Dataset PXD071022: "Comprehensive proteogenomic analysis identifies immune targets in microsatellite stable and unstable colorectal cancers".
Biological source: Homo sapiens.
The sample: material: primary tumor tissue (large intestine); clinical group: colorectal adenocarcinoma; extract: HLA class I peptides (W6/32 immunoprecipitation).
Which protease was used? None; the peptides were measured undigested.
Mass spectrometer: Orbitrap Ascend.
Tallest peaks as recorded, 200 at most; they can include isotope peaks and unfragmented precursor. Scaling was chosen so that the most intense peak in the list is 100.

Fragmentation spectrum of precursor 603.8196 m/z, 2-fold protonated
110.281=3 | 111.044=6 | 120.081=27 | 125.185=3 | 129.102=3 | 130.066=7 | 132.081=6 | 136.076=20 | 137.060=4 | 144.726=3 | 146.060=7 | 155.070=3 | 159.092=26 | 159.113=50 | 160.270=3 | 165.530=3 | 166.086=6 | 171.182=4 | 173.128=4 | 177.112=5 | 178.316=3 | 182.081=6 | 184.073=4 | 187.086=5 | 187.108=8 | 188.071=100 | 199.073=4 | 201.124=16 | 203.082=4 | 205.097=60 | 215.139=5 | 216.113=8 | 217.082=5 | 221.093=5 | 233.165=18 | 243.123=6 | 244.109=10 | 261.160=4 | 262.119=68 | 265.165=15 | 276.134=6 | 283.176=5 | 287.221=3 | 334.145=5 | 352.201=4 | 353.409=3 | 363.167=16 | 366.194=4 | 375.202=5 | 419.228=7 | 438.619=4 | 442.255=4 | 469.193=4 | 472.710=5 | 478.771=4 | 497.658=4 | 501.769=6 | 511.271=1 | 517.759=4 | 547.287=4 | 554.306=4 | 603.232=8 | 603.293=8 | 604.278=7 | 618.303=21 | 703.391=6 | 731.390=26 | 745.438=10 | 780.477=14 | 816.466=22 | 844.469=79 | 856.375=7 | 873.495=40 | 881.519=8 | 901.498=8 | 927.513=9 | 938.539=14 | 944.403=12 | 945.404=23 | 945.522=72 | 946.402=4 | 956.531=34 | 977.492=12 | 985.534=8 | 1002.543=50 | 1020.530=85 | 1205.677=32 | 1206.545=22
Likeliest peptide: SVM[+15.9949]QRLLTGW
P(correct): 0.99
Modifications: oxidation on M3; Theoretical neutral mass: 1205.6227 Da; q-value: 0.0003; Source protein: Nuclear pore complex protein Nup160 (NUP160, Q12769); Order not shown by the fragments: S1-V2
Ion assignments: y1 205.097 | y2 262.119 | y3 363.167 | y6 745.438 | y7 873.495 | y8 1020.530 | b2 187.108 | b3 334.145 | b5 618.303 | b6 731.390 | b6++ 366.194 | b7 844.469 | b8 945.522 | b9 1002.543 | b9++ 501.769 | y1-H2O 187.086 | y2-H2O 244.109 | y8-CH4SO 956.531 | b5-CH4SO 554.306 | b7-CH4SO 780.477 | b8-CH4SO 881.519 | b8-H2O 927.513 | b9-CH4SO 938.539 | a2 159.113 | a6 703.391 | int(LT) 215.139 | Imm-W 159.092